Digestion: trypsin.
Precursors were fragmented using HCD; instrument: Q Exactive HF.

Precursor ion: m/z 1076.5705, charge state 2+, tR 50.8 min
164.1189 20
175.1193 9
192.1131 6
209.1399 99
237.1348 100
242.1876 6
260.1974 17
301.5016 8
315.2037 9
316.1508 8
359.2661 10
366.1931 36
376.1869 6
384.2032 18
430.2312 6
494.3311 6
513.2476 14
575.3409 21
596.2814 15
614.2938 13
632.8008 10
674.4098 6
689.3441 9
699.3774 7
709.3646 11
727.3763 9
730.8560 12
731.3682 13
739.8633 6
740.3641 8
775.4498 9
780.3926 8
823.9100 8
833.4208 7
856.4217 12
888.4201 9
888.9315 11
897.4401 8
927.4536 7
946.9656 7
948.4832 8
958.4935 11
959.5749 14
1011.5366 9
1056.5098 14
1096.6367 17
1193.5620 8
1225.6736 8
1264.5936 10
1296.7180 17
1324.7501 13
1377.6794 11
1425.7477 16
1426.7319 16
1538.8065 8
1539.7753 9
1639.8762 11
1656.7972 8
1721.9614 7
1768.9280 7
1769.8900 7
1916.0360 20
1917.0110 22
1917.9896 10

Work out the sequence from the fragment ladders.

Given a precursor m/z of 1076.5705 and a charge of 2+, the neutral mass equals 2151.126 Da.

Reading the y ions from the C-terminus, with water plus a proton (19.018) as the start:
y2 260.1974: +241.1796 = perhaps K + L/I (order unknown)
y3 359.2661: +99.0687 = V
y5 575.3409: +216.0748 = perhaps D + T, or E + S (order unknown)
y6 674.4098: +99.0689 = V
y7 775.4498: +101.0400 = T
y9 959.5749: +184.1251 = perhaps A + L/I (order unknown)
y10 1096.6367: +137.0618 = H
y11 1225.6736: +129.0369 = E
y12 1296.7180: +71.0444 = A
y13 1425.7477: +129.0297 = E
y15 1639.8762: +214.1285 = perhaps L/I + T (order unknown)
y16 1768.9280: +129.0518 = E
Spacing between the final y ion and MH+: 383.21 = a gap, not read here

We read the b series from the N-terminus, starting from a proton (1.007):
b2 237.1348: +236.1275 = perhaps H + V (order unknown)
b3 384.2032: +147.0684 = F
b4 513.2476: +129.0444 = E
b5 614.2938: +101.0462 = T
b6 727.3763: +113.0825 = L/I
b7 856.4217: +129.0454 = E
b8 927.4536: +71.0319 = A
b9 1056.5098: +129.0562 = E
b10 1193.5620: +137.0522 = H
b11 1264.5936: +71.0316 = A
b12 1377.6794: +113.0858 = L/I

The steps fix [236.1275]FETLEAEHALTV[216.0748]V[241.1796], where a mass stands for residues that they leave open. Leu and Ile weigh the same, so both are written L.

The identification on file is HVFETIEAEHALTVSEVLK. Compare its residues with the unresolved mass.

The gap of 236.1275 is HV, calculated 236.127.
The gap of 216.0748 is SE, calculated 216.075.
The gap of 241.1796 is LK, calculated 241.179.
Calculated mass 2151.121 Da; observed 2151.126 Da.

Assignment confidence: confident
Fragment ions: a(2) at 209.14, b(2) at 237.13, y(2)-H2O at 242.19, y(2) at 260.20, VSE internal at 316.15, y(3) at 359.27, b(3)-H2O at 366.19, VFE internal at 376.19, b(3) at 384.20, b(4) at 513.25, y(5) at 575.34, b(5)-H2O at 596.28, b(5) at 614.29, b(11)^2 at 632.80, y(6) at 674.41, b(12)^2 at 689.34, b(6)-H2O at 709.36, b(6) at 727.38, b(13)-H2O^2 at 730.86, b(13)^2 at 739.86, b(13)^2 M+1 at 740.36, y(7) at 775.45, b(14)-H2O^2 at 780.39, b(15)-H2O^2 at 823.91, b(7) at 856.42, b(16)^2 at 897.44, b(8) at 927.45, b(17)^2 at 946.97, y(17)^2 at 958.49, y(9) at 959.57, b(9) at 1056.51, y(10) at 1096.64, b(10) at 1193.56, y(11) at 1225.67, b(11) at 1264.59, y(12) at 1296.72, b(12) at 1377.68, y(13) at 1425.75, y(15) at 1639.88, y(16) at 1768.93